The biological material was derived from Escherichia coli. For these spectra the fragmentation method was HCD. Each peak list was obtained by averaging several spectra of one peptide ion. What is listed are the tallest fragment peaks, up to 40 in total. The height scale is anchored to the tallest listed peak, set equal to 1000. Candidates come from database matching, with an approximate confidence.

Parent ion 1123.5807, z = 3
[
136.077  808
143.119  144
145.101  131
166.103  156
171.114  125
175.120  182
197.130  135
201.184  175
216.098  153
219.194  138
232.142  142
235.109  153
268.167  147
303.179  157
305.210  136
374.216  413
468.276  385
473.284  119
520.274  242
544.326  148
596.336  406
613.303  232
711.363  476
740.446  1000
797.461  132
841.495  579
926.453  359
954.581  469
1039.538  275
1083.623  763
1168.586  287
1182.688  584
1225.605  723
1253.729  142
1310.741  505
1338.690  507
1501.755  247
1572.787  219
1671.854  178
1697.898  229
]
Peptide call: [iTRAQ8plex]-YQN[Deamidated]TNIEGIYAVGDNTGAVELTPVAVAAGR
Assignment confidence: 0.95
Molecular formula: C140[13C]7H234N39[15N]O50; Theoretical neutral mass: 3367.7203 Da; Explained intensity: 90%; From protein: Glutathione reductase (gor, P06715); Location: 290-319
Fragment matches: 136.077 imm. Y, 143.119 int GI-CO, 171.114 int GI, 175.120 y1, 197.130 int PV, 216.098 int TN, 232.142 y2, 235.109 int YA, 268.167 int PVA, 303.179 y3, 305.210 tag ion, 374.216 y4, 468.276 b1, 473.284 y5, 544.326 y6, 596.336 b2, 711.363 b3, 740.446 y8, 841.495 y9, 926.453 b5, 954.581 y10, 1039.538 b6, 1083.623 y11, 1168.586 b7, 1182.688 y12, 1225.605 b8, 1253.729 y13, 1310.741 y14, 1338.690 b9, 1501.755 b10, 1572.787 b11, 1671.854 b12, 1697.898 y18